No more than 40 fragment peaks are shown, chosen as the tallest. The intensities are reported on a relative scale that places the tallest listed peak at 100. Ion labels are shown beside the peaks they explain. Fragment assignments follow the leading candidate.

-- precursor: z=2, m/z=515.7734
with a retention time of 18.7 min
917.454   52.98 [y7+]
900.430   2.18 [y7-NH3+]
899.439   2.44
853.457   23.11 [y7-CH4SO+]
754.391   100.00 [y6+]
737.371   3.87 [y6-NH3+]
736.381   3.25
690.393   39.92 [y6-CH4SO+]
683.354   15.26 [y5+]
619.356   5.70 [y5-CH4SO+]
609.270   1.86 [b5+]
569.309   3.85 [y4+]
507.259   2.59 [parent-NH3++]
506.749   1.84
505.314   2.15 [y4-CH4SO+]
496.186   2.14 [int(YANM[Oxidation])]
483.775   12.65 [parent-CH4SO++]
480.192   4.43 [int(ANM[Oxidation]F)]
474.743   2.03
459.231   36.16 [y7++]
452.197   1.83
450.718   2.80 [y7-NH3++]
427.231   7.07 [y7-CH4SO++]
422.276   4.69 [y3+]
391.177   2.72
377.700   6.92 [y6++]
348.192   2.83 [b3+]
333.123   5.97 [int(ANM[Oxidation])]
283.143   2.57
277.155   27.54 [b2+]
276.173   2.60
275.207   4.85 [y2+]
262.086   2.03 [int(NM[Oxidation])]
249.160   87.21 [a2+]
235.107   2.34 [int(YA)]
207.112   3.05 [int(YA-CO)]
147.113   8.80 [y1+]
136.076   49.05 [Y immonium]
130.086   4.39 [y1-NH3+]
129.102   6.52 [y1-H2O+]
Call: IYANM[Oxidation]FKK - almost certain, 99%
Formula: C48H75N11O12S; Error: +0.5 ppm; Explained intensity: 97%; Cleavages seen: 7 of 7; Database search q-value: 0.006; Neutral mass: 1029.532 Da

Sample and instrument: Sample conditions: run type: standard; material: synthetic tryptic peptide pool. Instrument = Orbitrap Fusion ETD; fragmentation = HCD. Material: synthetic peptides.